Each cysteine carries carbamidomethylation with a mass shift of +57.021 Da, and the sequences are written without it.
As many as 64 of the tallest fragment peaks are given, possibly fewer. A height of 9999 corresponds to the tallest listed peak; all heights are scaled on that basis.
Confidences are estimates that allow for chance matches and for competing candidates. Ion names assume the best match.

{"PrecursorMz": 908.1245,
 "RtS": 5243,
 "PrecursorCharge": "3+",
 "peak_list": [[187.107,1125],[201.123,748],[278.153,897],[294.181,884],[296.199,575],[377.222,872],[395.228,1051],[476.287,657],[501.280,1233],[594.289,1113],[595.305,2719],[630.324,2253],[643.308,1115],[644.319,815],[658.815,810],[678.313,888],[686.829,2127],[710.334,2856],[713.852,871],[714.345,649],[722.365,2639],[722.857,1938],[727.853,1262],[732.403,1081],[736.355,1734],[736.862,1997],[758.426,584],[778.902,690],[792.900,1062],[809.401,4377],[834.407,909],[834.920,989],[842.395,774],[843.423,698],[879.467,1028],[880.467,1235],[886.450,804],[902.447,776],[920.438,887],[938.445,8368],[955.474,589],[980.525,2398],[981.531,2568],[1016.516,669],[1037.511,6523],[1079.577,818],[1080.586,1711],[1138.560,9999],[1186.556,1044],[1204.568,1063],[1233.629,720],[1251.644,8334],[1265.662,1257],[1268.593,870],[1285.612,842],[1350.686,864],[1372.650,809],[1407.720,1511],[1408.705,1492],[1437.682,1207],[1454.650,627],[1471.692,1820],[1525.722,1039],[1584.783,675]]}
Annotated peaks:
187.11	b2
201.12	int(TV)
294.18	y2
377.22	y3-H2O
395.23	y3
501.28	b4
595.31	y5
630.32	b5
678.31	b12-NH3++
686.83	b12++
710.33	y6
727.85	b13-NH3++
736.36	b13++
736.86	b13++ iso1
758.43	b6
792.90	b14++
809.40	y7
834.41	b15-H2O++
834.92	b15-NH3++
843.42	b15++
902.45	parent-NH3+++
920.44	y8-H2O
938.45	y8
1037.51	y9
1138.56	y10
1204.57	y21++
1233.63	y11-H2O
1251.64	y11
1372.65	b12
1407.72	y13
1471.69	b13
1584.78	b14
Best candidate: SVKWEKQEGNEGVLTVEVDAETFK
Reliability: near certain, 99%
Bond coverage: 16 of 23 | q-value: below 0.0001 | Organism: Bacillus atrophaeus | Residues whose order the peaks leave open: S1-V2, Q7-E11, A20-E21, F23-K24

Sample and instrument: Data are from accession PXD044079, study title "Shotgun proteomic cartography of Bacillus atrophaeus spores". The material is from Bacillus atrophaeus ATCC 9372. Recorded for this sample: strain: ATCC 9372; material: spores; extract: SDS-PAGE single band, trypsin digest. Digested with trypsin. Instrument of acquisition: Q Exactive HF.